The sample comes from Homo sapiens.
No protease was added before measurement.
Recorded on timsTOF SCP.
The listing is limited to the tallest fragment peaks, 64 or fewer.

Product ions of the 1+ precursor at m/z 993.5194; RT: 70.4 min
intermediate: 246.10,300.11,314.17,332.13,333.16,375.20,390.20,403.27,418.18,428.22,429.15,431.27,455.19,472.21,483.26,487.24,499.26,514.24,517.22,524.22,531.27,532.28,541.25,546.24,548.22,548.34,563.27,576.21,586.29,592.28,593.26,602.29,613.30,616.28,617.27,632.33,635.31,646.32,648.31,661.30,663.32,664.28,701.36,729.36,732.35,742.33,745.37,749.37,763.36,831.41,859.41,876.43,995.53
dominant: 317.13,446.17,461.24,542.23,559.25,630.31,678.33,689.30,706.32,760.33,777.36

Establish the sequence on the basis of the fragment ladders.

With a charge of 1+, the precursor at m/z 993.5194 amounts to 992.512 Da as a neutral molecule.

Stepping through the b ions from the N-terminus, beginning from a proton (1.007):
b2 246.10: +245.09 = a gap (could be M + N, in either order)
b3 317.13: +71.03 = A
b4 446.17: +129.04 = E
b5 559.25: +113.08 = L/I
b6 706.32: +147.07 = F
b7 777.36: +71.04 = A
b8 876.43: +99.07 = V
From: last b ion; to: whole peptide (MH+ - H2O); difference: 99.08 = V

Together the steps give <245.09>AELFAVV, with each open stretch written as its mass. Any L could be I.

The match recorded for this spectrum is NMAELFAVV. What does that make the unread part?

245.09 = NM (calculated 245.083)
Calculated mass 992.500 Da; observed 992.512 Da.

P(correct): 0.99
Assignments:
548.34: y5
246.10: b2
317.13: b3
446.17: b4
559.25: b5
706.32: b6
777.36: b7
876.43: b8
429.15: b4-NH3
541.25: b5-H2O
542.23: b5-NH3
689.30: b6-NH3
760.33: b7-NH3
859.41: b8-NH3
418.18: a4
531.27: a5
678.33: a6
749.37: a7
314.17: AEL internal
332.13: MAE internal
390.20: ELF internal
431.27: LFAV internal
461.24: AELF internal